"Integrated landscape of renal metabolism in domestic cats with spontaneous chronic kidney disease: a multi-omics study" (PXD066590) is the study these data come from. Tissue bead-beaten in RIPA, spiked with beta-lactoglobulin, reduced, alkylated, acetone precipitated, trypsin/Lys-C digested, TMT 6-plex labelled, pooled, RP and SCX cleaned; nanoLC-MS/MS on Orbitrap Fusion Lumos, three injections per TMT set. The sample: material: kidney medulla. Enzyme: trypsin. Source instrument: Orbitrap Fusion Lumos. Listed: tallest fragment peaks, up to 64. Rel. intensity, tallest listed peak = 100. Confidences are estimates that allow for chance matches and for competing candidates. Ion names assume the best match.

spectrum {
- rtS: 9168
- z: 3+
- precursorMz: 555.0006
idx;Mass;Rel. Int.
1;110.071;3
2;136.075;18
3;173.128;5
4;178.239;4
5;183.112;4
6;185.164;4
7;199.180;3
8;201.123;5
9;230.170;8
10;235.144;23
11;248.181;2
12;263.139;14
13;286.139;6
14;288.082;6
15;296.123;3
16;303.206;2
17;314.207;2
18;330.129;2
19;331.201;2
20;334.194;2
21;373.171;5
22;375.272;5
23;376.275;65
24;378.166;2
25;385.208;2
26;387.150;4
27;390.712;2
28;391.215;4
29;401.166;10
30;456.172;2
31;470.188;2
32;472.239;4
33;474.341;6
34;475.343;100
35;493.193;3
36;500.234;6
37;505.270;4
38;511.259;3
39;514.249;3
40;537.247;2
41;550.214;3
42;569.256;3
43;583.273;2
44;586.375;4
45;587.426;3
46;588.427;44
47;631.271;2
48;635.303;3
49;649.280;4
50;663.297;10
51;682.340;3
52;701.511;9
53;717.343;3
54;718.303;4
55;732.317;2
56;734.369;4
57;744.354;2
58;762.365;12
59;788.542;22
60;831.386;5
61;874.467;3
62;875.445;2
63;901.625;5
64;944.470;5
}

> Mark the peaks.
y1 at 376.275 | y2 at 475.343 | y3 at 588.427 | y4 at 701.511 | y5 at 788.542 | y6 at 901.625 | b2 at 263.139 | b6 at 649.280 | b7 at 762.365 | b8 at 875.445 | b6-H2O at 631.271 | b7-H2O at 744.354 | b9-H2O at 944.470 | a2 at 235.144 | a7 at 734.369 | int IS-CO at 173.128 | int IS-H2O at 183.112 | int IS at 201.123 | int DGL at 286.139 | int DDG at 288.082 | int LIS at 314.207 | int VDD at 330.129 | int YVD at 378.166 | int VDDG at 387.150 | int DDGL at 401.166 | int YVDD at 493.193 | imm Y at 136.075 | whole tag at 230.170

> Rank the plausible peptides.
* VYVDDGLISLLVK[+229.1629]	99%

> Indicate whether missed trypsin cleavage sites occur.
No missed sites.